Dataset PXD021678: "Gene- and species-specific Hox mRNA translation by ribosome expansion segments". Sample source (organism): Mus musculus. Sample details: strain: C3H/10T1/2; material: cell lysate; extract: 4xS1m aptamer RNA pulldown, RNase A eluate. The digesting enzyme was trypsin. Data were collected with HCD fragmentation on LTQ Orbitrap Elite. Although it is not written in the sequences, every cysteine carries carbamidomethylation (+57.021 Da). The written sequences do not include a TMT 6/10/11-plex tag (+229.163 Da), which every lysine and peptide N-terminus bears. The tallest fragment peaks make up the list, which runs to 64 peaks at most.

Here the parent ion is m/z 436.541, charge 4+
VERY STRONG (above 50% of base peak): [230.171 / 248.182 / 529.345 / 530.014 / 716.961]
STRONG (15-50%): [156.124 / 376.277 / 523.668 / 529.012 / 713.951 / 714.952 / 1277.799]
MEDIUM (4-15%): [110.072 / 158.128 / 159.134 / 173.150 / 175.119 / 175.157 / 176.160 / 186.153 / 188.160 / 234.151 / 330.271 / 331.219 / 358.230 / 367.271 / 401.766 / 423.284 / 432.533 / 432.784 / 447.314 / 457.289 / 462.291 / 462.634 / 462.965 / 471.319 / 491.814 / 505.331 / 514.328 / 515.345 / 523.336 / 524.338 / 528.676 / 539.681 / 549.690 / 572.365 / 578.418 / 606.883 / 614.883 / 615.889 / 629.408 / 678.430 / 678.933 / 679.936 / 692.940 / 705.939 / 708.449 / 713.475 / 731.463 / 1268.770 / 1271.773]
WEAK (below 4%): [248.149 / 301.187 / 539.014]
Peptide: TNKAHKK
Certainty: good
Monoisotopic mass: 1742.1338 Da
Intensity explained: 17%
Cleavages seen: 4 of 6
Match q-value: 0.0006
Protein match: Ribosomal L1 domain-containing protein 1 (Rsl1d1, Q8BVY0)
Position in protein: 334-340
Organism: Mus musculus
Labelled peaks: imm(H) 110.072 | intact tag 230.171 | b1 331.219 | y2(2+) 367.271 | y1 376.277 | b3(2+) 401.766 | y4(2+) 471.319